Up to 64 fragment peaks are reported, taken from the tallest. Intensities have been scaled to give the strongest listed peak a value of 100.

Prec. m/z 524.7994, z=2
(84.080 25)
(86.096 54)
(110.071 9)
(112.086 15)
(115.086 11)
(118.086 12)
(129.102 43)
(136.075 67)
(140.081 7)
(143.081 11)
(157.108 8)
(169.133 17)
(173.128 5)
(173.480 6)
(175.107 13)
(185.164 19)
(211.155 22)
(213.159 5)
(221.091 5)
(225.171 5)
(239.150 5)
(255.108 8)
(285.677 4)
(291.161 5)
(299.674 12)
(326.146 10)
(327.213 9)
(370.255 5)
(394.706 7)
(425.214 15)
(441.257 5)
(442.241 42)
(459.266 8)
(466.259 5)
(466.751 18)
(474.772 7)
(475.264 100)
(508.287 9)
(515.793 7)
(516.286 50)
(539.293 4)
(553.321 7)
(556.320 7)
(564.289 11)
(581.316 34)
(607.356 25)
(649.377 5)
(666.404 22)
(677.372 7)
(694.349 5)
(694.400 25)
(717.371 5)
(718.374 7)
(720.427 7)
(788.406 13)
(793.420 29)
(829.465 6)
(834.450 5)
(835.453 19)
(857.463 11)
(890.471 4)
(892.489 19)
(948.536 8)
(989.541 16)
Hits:
1. RVADRLYGV, probability 99%
Formula: C46H77N15O13 | Theoretical neutral mass: 1047.5825 Da | Bonds covered: 7 of 8 | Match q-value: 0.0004 | Protein: Sorting nexin-4 (SNX4, O95219) | Location: 243-251 | Taxon: Homo sapiens | Observed mass: 1047.584 Da
Fragment annotation: 118.086 y1 | 175.107 y2 | 607.356 y5 | 793.420 y7 | 892.489 y8 | 327.213 b3 | 442.241 b4 | 299.674 b5^2 | 466.259 b8^2 | 239.150 b2-NH3 | 425.214 b4-NH3 | 581.316 b5-NH3 | 291.161 b5-NH3^2 | 694.400 b6-NH3 | 857.463 b7-NH3 | 515.793 p-H2O^2 | 516.286 p-NH3^2 | 221.091 int(YG) | 86.096 imm L/I | 112.086 imm R-NH3 | 136.075 imm Y

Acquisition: The material is from Homo sapiens. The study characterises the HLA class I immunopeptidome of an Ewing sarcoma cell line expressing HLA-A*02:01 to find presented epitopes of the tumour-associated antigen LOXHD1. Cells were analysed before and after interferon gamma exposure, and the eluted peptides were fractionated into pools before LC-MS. The sample: run type: fraction series; strain: SK-N-MC expressing HLA-A*02:01; material: cells; health: Ewing sarcoma; treatment: interferon gamma; dose: 100 IU/mL; time: 24 h; extract: HLA class I peptides (bb7.2 immunoprecipitation); fraction: 7. Protease digestion: not performed. Instrument: Orbitrap Fusion, HCD.